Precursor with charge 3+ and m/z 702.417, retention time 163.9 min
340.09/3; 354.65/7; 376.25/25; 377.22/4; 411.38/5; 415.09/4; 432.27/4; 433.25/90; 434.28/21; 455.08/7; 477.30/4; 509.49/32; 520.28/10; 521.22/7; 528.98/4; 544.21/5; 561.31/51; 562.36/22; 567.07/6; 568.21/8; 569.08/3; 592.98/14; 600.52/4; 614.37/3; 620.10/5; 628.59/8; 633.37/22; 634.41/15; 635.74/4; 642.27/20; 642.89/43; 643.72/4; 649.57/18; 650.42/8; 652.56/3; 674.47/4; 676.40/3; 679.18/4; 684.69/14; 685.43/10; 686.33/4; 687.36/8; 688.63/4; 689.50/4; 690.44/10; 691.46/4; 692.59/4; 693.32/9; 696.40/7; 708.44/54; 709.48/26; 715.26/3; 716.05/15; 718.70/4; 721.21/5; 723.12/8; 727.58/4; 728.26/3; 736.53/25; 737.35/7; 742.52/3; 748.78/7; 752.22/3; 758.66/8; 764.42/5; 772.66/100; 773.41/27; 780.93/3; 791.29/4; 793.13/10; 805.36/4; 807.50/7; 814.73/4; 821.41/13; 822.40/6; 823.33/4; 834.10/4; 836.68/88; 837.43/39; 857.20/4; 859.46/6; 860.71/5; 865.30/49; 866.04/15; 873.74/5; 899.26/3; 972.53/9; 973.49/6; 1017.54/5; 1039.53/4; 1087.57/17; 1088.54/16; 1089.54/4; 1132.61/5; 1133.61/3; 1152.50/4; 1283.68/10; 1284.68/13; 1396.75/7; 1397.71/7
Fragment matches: y1 +K[TMT6plex] 376.25, y2 +G 433.25, y3 +E 562.36, y4 +A 633.37, y8 1087.57, y9^2 +P 592.98, b11 1132.61, b13^2 +PR 693.32, b15^2 +SA 772.66, b16^2 +E 836.68, b17^2 +G 865.30, y6-NH3 859.46, b10^2 or b15-H2O^3 509.49, y1 13C 377.22, y2 13C 434.28, b11 13C 1133.61
Suggested sequence: ILLGLGTPRPNPRSAEGK[TMT6plex]
P(correct): 99%
Other contenders: none
Modifications: a TMT 6/10/11-plex tag on K18
Calculated mass: 2104.2320 Da
Explained intensity: 40%
Backbone bonds with an ion: 8 of 17
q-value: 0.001
From protein: Tuberin (TSC2, P49815)
Protein's organism: Homo sapiens
Observed mass: 2104.229 Da

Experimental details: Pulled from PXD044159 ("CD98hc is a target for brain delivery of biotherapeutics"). Source organism: Homo sapiens. The proteins were cleaved with trypsin. MS/MS on Orbitrap Fusion, fragmentation by CID. Fragment m/z values are accurate only to about 0.5.